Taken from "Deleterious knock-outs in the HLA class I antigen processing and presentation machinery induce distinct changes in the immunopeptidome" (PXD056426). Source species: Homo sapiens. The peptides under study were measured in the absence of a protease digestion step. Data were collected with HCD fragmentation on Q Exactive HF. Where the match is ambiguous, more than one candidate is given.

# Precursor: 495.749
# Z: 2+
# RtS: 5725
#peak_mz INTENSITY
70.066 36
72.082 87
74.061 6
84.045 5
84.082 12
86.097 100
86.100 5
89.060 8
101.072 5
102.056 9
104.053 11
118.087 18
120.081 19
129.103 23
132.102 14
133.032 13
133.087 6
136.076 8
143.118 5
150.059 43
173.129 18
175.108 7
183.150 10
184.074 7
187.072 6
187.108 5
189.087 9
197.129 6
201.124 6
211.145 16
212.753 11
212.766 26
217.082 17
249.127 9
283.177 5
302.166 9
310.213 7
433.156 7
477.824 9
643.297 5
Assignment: SETDVPLVM, 95%
Monoisotopic mass: 989.4739 Da
Backbone bonds with an ion: 4 of 8
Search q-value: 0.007
Precursor neutral mass: 989.483 Da
Stretches of unproven order: S1-E2, T3-D4, V5-L7
Annotation: 86.10 imm. L/I | 72.08 imm. V | 150.06 y1 | 70.07 imm. P | 217.08 b2 | 211.15 int PL | 104.05 imm. M | 183.15 int PL-CO | 249.13 y2 | 189.09 a2 | 102.06 imm. E | 433.16 b4 | 310.21 int VPL | 74.06 imm. T | 197.13 int VP | 84.05 imm. E-H2O